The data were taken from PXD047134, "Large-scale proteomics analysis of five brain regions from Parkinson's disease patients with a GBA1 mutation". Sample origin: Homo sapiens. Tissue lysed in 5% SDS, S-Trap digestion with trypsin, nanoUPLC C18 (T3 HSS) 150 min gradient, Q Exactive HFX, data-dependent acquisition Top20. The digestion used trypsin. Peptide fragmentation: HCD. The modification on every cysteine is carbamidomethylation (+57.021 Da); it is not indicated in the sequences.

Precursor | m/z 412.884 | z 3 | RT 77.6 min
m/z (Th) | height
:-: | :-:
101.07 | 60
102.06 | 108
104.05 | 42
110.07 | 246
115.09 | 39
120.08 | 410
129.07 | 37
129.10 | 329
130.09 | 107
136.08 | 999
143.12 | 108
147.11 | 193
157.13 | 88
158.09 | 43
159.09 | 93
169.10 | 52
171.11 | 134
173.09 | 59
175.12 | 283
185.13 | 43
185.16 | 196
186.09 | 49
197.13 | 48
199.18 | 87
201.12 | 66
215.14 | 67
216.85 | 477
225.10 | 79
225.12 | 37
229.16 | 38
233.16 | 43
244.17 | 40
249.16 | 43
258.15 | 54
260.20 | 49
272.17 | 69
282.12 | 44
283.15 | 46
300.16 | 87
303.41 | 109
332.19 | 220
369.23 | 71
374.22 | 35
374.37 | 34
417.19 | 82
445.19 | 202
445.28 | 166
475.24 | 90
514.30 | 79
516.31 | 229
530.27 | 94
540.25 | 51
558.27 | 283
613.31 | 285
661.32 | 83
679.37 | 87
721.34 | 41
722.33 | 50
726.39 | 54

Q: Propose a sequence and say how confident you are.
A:
* HSGYLYALGQK [99%]

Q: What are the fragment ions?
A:
  101.07 imm. Q
  110.07 imm. H
  129.10 y1-H2O
  130.09 y1-NH3
  136.08 imm. Y
  143.12 internal LG-CO
  147.11 y1
  157.13 internal AL-CO
  158.09 internal GQ-CO
  171.11 internal LG
  185.13 internal AL
  186.09 internal GQ
  225.10 b2
  258.15 y2-NH3
  282.12 b3
  332.19 y3
  417.19 a4
  445.19 b4
  445.28 y4
  516.31 y5
  530.27 a5
  540.25 b5-H2O
  558.27 b5
  679.37 y6
  721.34 b6